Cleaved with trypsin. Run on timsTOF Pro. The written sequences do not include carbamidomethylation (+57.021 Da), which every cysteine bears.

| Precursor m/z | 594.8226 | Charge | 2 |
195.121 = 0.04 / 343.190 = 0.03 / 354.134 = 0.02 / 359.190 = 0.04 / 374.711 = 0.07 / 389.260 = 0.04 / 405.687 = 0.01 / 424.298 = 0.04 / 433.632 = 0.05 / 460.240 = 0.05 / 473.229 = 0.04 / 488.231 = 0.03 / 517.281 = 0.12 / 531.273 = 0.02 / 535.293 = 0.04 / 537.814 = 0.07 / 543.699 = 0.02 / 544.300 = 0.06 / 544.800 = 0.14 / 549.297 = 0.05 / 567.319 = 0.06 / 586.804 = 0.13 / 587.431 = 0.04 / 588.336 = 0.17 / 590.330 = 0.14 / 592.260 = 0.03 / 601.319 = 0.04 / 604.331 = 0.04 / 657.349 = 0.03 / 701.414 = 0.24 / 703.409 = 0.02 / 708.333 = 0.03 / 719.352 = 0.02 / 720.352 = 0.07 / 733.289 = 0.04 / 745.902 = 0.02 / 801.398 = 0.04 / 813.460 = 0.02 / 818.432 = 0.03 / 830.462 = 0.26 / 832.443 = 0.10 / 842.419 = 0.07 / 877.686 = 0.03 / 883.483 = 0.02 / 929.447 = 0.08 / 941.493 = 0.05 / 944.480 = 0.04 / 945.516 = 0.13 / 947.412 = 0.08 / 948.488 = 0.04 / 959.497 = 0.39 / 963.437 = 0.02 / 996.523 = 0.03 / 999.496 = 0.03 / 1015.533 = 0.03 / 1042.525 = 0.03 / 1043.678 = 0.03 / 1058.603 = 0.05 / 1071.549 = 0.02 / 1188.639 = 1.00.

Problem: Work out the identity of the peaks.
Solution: 1188.64: prec, 959.50: y9, 830.46: y8, 701.41: y7, 588.34: y6, 929.45: b9, 544.30: y10^2+, 941.49: y9-H2O, 460.24: a4, 535.29: y10-H2O^2+, 801.40: b7, 359.19: b3, 601.32: b5, 488.23: b4, 1042.53: b10

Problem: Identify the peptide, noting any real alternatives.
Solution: TKEELAEAGIK
Conf.: 99%

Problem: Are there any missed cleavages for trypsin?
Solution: Count: 1. Location: after K2.